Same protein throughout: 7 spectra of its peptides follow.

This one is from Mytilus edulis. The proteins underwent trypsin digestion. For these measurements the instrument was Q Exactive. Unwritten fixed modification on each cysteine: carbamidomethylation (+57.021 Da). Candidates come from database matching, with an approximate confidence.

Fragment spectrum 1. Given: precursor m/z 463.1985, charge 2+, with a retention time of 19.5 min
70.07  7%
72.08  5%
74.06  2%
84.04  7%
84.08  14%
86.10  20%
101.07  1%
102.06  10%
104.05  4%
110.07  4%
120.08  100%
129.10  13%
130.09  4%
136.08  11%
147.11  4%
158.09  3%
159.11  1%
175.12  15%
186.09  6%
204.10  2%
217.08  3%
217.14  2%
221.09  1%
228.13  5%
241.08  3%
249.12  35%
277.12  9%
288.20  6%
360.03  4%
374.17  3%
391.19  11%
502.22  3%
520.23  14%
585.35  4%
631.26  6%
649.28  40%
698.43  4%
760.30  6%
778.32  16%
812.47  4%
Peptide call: FEEESER
Certainty: 99%
Ions assigned:
y1: 175.12
y3: 391.19
y4: 520.23
y5: 649.28
y6: 778.32
b2: 277.12
y1-NH3: 158.09
y3-NH3: 374.17
y4-H2O: 502.22
y5-H2O: 631.26
y6-H2O: 760.30
a2: 249.12
int(ES): 217.08
imm. E-H2O: 84.04
imm. E: 102.06
imm. F: 120.08

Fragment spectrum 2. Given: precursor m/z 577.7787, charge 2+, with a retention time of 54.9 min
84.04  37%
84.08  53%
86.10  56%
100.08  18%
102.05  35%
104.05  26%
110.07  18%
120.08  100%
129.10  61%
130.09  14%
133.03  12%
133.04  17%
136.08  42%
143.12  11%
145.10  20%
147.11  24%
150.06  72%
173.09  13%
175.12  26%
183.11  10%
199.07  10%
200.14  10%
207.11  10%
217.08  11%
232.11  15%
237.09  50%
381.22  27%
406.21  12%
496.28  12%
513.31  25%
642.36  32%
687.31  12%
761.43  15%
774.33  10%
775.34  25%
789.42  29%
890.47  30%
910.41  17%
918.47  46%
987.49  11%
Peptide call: KRIDEFESM
Certainty: 99%
Ions assigned:
y1: 150.06
y2: 237.09
b4: 513.31
b5: 642.36
b6: 789.42
b7: 918.47
b8-H2O: 987.49
a6: 761.43
a7: 890.47
int(ES-H2O): 199.07
int(ES): 217.08
imm. E-H2O: 84.04
imm. K-NH3: 84.08
imm. L/I: 86.10
imm. E: 102.05
imm. M: 104.05
imm. F: 120.08

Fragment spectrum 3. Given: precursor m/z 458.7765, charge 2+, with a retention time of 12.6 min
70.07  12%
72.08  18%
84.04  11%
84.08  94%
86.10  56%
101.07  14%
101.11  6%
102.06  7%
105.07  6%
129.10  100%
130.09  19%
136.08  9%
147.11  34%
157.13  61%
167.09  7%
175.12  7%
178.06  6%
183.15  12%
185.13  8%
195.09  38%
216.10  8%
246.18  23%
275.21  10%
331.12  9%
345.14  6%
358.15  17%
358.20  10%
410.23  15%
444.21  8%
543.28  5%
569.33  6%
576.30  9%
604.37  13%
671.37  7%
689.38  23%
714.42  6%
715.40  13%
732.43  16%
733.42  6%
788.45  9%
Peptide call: KVLSQDVK
Certainty: 95%
Ions assigned:
y1: 147.11
y2: 246.18
y6: 689.38
y7: 788.45
b6: 671.37
y1-H2O: 129.10
y1-NH3: 130.09
a1: 101.11
int(SQD): 331.12
int(LSQD): 444.21
imm. V: 72.08
imm. Q-NH3: 84.04
imm. K-NH3: 84.08
imm. L/I: 86.10
imm. Q: 101.07

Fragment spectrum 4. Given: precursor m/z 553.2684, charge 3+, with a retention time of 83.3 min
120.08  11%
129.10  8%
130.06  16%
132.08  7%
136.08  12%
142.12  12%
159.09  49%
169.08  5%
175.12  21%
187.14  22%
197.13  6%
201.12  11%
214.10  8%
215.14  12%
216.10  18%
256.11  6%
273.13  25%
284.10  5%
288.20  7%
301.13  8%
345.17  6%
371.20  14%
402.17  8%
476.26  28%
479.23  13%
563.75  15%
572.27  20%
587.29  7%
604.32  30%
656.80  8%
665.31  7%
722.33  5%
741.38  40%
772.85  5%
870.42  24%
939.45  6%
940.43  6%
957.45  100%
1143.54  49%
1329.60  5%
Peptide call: ITNWWSEHQGMLR
Certainty: 99%
Ions assigned:
y1: 175.12
y2: 288.20
y4: 476.26
y5: 604.32
y6: 741.38
y6^2+: 371.20
y7: 870.42
y8: 957.45
y8^2+: 479.23
y9: 1143.54
y9^2+: 572.27
y10: 1329.60
y10^2+: 665.31
y11^2+: 722.33
y12^2+: 772.85
b2: 215.14
y5-NH3: 587.29
y8-H2O: 939.45
y8-NH3: 940.43
y9-NH3^2+: 563.75
y10-NH3^2+: 656.80
b2-H2O: 197.13
a2: 187.14
int(TN): 216.10
int(NW-CO): 273.13
int(NW): 301.13
int(TNW): 402.17
imm. W: 159.09

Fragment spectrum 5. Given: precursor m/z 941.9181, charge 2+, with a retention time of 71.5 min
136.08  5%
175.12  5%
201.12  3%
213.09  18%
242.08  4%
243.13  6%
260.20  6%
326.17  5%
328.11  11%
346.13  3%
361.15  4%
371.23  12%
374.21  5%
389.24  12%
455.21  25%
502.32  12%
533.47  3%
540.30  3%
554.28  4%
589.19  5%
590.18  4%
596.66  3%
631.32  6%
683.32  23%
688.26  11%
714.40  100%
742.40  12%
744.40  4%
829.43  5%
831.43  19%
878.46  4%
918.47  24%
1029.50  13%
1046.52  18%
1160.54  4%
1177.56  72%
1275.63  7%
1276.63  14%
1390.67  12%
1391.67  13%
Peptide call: ESEM(+15.99)NVMQSSLEQAQR
Certainty: 99%
Ions assigned:
y1: 175.12
y3: 374.21
y5: 631.32
y6: 744.40
y7: 831.43
y8: 918.47
y9: 1046.52
y10: 1177.56
y11: 1276.63
y12: 1390.67
b3: 346.13
y9-NH3: 1029.50
y10-NH3: 1160.54
b3-H2O: 328.11
b5-H2O: 589.19
b5-NH3: 590.18
b6-H2O: 688.26
int(SL): 201.12
int(LE): 243.13
int(M(+15.99)NV): 361.15
y12 13C: 1391.67

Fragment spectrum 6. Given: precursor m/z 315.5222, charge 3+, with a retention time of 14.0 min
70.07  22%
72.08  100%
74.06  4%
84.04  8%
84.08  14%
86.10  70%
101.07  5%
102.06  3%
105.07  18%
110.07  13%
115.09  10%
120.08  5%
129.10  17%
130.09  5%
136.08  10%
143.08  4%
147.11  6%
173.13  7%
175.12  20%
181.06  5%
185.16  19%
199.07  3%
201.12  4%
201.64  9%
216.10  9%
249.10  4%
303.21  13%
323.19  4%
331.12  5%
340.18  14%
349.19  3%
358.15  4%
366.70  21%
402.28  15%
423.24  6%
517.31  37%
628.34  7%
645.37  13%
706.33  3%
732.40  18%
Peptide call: VLSQDVKR
Certainty: 99%
Ions assigned:
y1: 175.12
y2: 303.21
y3: 402.28
y3^2+: 201.64
y4: 517.31
y5: 645.37
y5^2+: 323.19
y6: 732.40
y6^2+: 366.70
y7^2+: 423.24
y5-NH3: 628.34
a2: 185.16
int(LS-CO): 173.13
int(LS): 201.12
int(SQ): 216.10
int(SQD): 331.12
imm. V: 72.08
imm. Q-NH3: 84.04
imm. K-NH3: 84.08
imm. L/I: 86.10
imm. Q: 101.07

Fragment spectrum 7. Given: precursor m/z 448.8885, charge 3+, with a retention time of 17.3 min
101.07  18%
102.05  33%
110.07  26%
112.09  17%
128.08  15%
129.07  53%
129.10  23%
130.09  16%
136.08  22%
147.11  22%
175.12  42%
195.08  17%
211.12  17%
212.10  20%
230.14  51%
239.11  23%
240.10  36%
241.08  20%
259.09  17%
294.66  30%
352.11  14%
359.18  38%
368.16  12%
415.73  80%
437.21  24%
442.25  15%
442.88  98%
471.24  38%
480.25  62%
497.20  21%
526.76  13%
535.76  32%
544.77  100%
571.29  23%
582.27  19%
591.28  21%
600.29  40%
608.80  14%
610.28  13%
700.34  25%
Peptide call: QQEELEEQRR
Certainty: 99%
Ions assigned:
y1: 175.12
y3^2+: 230.14
y4^2+: 294.66
y5^2+: 359.18
y6^2+: 415.73
y7^2+: 480.25
y8^2+: 544.77
y9^2+: 608.80
y3-NH3: 442.25
y4-NH3: 571.29
y5-NH3: 700.34
y7-H2O^2+: 471.24
y8-H2O^2+: 535.76
y9-NH3^2+: 600.29
b2-H2O: 239.11
b2-NH3: 240.10
b3-H2O: 368.16
b4-H2O: 497.20
b5-H2O: 610.28
a1: 101.07
parent-H2O^3+: 442.88
int(EE-H2O): 241.08
int(EE): 259.09
imm. E: 102.05
imm. R-NH3: 112.09

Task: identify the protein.
RDX (MEDL_36806, A0A8S3T3C9).

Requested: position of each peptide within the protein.
KVLSQDVK (64-71), VLSQDVKR (65-72), ITNWWSEHQGMLR (172-184), FEEESER (347-353), QQEELEEQRR (378-387), ESEMNVMQSSLEQAQR (432-447), KRIDEFESM (597-605).

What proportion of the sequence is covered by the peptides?
Coverage = 64/605 residues = 11%.